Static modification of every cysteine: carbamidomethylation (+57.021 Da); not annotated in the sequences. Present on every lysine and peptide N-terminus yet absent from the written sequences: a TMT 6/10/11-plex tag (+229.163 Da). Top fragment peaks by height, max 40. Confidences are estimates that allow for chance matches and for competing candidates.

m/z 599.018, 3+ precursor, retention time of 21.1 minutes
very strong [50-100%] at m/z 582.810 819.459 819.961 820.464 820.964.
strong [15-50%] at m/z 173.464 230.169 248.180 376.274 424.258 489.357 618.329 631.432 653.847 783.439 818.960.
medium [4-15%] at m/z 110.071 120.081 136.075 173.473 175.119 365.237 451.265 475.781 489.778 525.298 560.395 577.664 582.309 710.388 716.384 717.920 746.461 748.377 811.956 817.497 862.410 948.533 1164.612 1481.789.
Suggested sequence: MKEMADAALK
Probability: 0.99
PTMs: only the fixed ones
Chemical formula: C70[13C]12H142N15[15N]3O21S2
Explained intensity: 40%
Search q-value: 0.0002
Protein match: Valine--tRNA ligase, mitochondrial (CTHT_0011860, G0S102)
Location: 451-460
Protein's organism: Chaetomium thermophilum
Order not fixed by the main ion series: K2-E3
Peak assignments: b6(2+) = 582.810 | y4 = 631.432 | y1 = 376.274 | cleaved tag = 230.169 | b8(2+) = 653.847 | b7(2+) = 618.329 | b3(2+) = 424.258 | y2 = 489.357 | b4(2+) = 489.778 | y5 = 746.461 | y6 = 817.497 | b9(2+) = 710.388 | y3 = 560.395 | b5(2+) = 525.298 | b6 = 1164.612 | y9(2+) = 717.920 | y7 = 948.533

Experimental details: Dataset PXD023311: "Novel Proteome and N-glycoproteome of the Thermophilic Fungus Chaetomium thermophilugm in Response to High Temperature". Sample origin: Thermochaetoides thermophila. Sample conditions: strain: CGMCC 3.17990; material: mycelium; medium: CCM medium; time: 3 days growth; temperature: 30, 50 and 55 °C mixed in one TMT set; fraction: 9. The peptides come from proteins digested with trypsin. Spectra were acquired by HCD fragmentation; the instrument was Q Exactive Plus.